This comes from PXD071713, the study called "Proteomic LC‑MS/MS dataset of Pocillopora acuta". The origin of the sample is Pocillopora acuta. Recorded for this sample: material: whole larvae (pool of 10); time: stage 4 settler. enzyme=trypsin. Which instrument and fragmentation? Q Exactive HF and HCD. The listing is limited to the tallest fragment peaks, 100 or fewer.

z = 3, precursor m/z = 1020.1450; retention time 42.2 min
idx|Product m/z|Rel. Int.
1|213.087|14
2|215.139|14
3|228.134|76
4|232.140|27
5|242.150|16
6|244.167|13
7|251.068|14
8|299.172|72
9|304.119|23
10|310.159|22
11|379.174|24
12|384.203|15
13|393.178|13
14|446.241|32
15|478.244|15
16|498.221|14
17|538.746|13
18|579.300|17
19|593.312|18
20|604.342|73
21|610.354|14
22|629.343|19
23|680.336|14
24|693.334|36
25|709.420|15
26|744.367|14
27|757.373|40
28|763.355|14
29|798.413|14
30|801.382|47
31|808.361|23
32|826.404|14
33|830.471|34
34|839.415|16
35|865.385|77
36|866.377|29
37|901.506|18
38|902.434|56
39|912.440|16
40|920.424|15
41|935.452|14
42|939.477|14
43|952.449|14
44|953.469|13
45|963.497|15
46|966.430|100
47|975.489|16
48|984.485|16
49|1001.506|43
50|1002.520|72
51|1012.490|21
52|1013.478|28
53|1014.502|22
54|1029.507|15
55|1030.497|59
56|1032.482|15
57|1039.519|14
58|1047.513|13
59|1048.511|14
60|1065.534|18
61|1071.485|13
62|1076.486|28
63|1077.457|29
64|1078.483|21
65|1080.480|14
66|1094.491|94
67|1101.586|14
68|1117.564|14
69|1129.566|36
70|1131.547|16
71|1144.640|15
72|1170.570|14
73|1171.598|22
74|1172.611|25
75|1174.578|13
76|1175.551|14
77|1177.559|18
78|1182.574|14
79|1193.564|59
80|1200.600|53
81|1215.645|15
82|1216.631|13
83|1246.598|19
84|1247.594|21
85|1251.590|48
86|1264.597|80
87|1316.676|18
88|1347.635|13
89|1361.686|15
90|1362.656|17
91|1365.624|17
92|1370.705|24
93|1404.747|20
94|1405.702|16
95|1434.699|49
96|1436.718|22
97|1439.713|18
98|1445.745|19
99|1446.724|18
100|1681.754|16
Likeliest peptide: NLAFFSTNGLEGNC[+57.0215]VGIAVQTGDNTVM[+15.9949]GR
Reliability: 99%
Modified residues: carbamidomethylation on C14 and oxidation on M27
Chemical formula: C128H204N38O45S2
Error: -5.0 ppm
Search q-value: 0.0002
Precursor neutral mass: 3057.413 Da
Marked peaks: 228.134 [b2], 232.140 [y2], 242.150 [internal GIA], 299.172 [b3], 379.174 [y3], 446.241 [b4], 478.244 [y4], 538.746 [y10-H2O++], 579.300 [y5], 593.312 [b5], 680.336 [b6], 693.334 [y6], 744.367 [y7-CH4SO], 801.382 [y8-CH4SO], 808.361 [y7], 865.385 [y8], 902.434 [y9-CH4SO], 952.449 [b9], 966.430 [y9], 1030.497 [y10-CH4SO], 1047.513 [b10-H2O], 1048.511 [b10-NH3], 1065.534 [b10], 1076.486 [y10-H2O], 1077.457 [y10-NH3], 1094.491 [y10], 1129.566 [y11-CH4SO], 1175.551 [y11-H2O], 1177.559 [b11-NH3], 1193.564 [y11], 1200.600 [y12-CH4SO], 1246.598 [y12-H2O], 1247.594 [y12-H2O isotope], 1251.590 [b12], 1264.597 [y12], 1347.635 [b13-H2O], 1365.624 [b13], 1370.705 [y14-CH4SO], 1434.699 [y14], 1681.754 [b16]